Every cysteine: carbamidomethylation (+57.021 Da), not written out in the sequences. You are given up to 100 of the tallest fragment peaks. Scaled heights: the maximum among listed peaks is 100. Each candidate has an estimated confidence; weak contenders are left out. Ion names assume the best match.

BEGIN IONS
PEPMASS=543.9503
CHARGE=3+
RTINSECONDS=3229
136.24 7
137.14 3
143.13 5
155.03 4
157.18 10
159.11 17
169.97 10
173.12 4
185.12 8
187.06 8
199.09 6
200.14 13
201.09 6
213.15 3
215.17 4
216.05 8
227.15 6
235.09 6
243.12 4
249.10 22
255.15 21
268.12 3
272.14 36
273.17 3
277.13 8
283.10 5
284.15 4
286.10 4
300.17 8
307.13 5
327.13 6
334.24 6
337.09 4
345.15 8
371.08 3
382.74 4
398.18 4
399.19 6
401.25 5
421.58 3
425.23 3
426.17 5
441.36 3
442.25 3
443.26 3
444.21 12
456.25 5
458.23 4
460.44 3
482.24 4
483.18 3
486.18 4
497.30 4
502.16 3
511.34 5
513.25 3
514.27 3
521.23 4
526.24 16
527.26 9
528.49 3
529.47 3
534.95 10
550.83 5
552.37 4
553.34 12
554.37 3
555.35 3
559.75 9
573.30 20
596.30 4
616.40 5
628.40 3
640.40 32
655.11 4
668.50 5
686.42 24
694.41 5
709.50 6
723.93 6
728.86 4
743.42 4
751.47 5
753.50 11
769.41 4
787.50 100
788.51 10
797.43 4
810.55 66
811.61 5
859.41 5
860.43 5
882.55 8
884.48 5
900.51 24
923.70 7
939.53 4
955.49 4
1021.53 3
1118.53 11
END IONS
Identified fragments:
399.19	y3
200.14	y3(2+)
456.25	y4
553.34	y5
277.13	y5(2+)
640.40	y6
753.50	y7
882.55	y8
939.53	y9
573.30	b6-NH3
173.12	a2
554.37	y5+i
Best match: VTNGAFTGEISPGMIK[Label:13C(6)15N(2)] (highly likely)
Chemical formula: C65[13C]6H116N16[15N]2O23S
Calculated monoisotopic mass: 1628.8323 Da
Mass error: -2.0 ppm
Explained intensity: 15%
Backbone bonds with an ion: 7 of 15
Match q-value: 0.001
Taxon: Homo sapiens
Observed mass: 1628.829 Da
Residues the ladder does not order: V1-T7, M14-K16

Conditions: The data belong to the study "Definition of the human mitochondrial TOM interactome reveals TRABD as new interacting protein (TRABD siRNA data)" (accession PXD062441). The sample material stems from Homo sapiens. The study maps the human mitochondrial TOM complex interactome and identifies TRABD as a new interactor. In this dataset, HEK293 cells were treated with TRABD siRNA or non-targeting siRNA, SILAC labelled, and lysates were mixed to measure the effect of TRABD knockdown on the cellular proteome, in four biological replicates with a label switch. Sample details: strain: HEK293 Flp-In T-REx; material: whole cell lysate; medium: SILAC DMEM high glucose with 10% dialyzed FBS; time: 72 h after siRNA transfection; silac mix: TRABD siRNA versus non-targeting siRNA. The peptides result from digestion with trypsin. Acquired on Orbitrap Ascend with HCD. The fragment scans are low resolution (about ±0.5 m/z).